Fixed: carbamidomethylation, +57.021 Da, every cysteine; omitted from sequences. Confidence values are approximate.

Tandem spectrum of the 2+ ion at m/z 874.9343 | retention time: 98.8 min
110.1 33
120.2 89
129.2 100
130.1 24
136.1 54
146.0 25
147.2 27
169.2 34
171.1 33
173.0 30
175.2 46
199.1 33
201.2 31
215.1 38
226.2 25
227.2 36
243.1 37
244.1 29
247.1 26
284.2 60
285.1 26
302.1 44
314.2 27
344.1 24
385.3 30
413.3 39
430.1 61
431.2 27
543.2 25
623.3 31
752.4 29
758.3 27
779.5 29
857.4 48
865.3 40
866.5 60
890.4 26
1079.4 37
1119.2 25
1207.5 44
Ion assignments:
y1 +R 175.2
y5 623.3
y6 +E 752.4
y7 +I 865.3
b2 +(ac)-MQ 302.1
b3 +Q 430.1
b4 +L 543.2
y13-H2O++ 779.5
a1 146.0
Imm-F 120.2
Match: (ac)-MQQLQNVIETAFER
Posterior probability: 0.99
Also possible: none close
Mods: acetylation on the N-terminus; Formula: C75H121N21O25S; Mass error: -1.3 ppm; Explained intensity: 28%; Residues whose order the peaks leave open: M1-Q2, Q5-V7, T10-E13

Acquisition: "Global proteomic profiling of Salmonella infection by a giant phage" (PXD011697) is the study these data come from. The sample analysed here came from Salmonella phage SPN3US. The sample: material: cells; medium: M9CA medium with glucose. Protein cleavage by trypsin. Measured on Orbitrap Fusion Lumos. MS2 resolution: low (0.5 m/z tolerance).